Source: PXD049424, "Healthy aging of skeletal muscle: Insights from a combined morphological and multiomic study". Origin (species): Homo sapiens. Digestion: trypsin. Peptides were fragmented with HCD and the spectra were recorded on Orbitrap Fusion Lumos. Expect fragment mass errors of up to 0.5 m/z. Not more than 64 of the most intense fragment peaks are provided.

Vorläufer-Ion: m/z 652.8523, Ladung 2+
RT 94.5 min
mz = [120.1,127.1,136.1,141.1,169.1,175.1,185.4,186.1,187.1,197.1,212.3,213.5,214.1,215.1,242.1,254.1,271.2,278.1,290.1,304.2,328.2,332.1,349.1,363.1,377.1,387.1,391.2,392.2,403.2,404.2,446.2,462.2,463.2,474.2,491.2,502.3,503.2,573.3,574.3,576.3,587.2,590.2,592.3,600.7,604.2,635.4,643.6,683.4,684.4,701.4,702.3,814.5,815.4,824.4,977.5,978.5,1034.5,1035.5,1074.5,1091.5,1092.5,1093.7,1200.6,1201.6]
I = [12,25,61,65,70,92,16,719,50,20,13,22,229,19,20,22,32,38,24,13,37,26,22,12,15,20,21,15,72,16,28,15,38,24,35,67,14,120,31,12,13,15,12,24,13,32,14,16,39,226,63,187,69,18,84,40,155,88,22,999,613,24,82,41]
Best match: NVGGYIQAVLDR, 99%
PTMs: none
Share of listed intensity explained: 84%
Bonds covered: 10 of 11
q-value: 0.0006
Order not fixed by the main ion series: N1-V2
Ion assignments:
* 175.1 = y(1)
* 290.1 = y(2)
* 403.2 = y(3)
* 502.3 = y(4)
* 573.3 = y(5)
* 701.4 = y(6)
* 814.5 = y(7)
* 977.5 = y(8)
* 1034.5 = y(9)
* 1091.5 = y(10)
* 214.1 = b(2)
* 271.2 = b(3)
* 328.2 = b(4)
* 491.2 = b(5)
* 604.2 = b(6)
* 683.4 = y(6)-H2O
* 684.4 = y(6)-NH3
* 1074.5 = y(10)-NH3
* 197.1 = b(2)-NH3
* 254.1 = b(3)-NH3
* 474.2 = b(5)-NH3
* 186.1 = a(2)
* 463.2 = a(5)
* 136.1 = immonium Y
* 404.2 = y(3) 13C
* 503.2 = y(4) 13C
* 574.3 = y(5) 13C
* 702.3 = y(6) 13C
* 815.4 = y(7) 13C
* 978.5 = y(8) 13C
* 1035.5 = y(9) 13C
* 1092.5 = y(10) 13C